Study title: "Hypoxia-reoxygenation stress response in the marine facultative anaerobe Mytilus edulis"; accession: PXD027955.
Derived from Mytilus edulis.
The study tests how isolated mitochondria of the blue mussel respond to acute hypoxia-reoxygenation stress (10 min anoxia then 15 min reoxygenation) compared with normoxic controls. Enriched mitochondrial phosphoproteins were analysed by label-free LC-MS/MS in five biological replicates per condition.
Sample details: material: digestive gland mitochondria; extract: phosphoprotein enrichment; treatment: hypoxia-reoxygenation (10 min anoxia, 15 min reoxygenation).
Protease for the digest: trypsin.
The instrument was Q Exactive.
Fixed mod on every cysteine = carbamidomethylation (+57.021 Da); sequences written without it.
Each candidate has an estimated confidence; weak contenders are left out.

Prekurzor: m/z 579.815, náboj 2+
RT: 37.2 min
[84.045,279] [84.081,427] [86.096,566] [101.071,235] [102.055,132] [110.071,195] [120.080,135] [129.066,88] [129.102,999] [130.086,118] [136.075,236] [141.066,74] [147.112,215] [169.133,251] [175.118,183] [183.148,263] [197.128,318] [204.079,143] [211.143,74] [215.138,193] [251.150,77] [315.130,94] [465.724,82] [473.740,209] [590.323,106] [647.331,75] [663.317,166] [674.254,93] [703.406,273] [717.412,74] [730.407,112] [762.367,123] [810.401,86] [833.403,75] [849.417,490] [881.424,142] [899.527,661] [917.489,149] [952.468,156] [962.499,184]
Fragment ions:
| m/z | ion |
|---|---|
| 175.118 | y1 |
| 663.317 | y5 |
| 849.417 | y7 |
| 962.499 | y8 |
| 197.128 | b2 |
| 169.133 | a2 |
| 86.096 | immonium L/I |
| 110.071 | immonium H |
| 136.075 | immonium Y |
Likeliest peptide: VPISVYTSHR - probable
Chemical formula: C52H83N15O15 | Monoisotopic mass: 1157.6193 Da | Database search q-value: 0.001 | Protein match: Lysophospholipid acyltransferase 5 (MEDL_24054, A0A8S3RNX8) | Protein's organism: Mytilus edulis | Residues whose order the peaks leave open: V1-P2, S4-V5, Y6-H9